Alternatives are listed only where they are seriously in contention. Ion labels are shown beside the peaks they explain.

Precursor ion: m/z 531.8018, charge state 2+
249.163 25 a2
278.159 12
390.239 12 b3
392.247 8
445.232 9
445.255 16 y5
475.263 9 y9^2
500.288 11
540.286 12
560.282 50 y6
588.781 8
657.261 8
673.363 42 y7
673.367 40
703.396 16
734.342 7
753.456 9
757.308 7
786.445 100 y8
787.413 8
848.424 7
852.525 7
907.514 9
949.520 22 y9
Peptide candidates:
1) LYLIDGGGVR, probability 0.99
Elemental formula: C48H79N13O14
Monoisotopic mass: 1061.5869 Da
Backbone bonds with an ion: 5 of 9
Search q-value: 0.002
Measured neutral mass: 1061.589 Da
Residues the ladder does not order: G6-R10

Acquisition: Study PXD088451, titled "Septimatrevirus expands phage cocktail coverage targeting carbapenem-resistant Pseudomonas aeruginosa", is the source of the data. The sample was digested using trypsin. Acquired on timsTOF HT.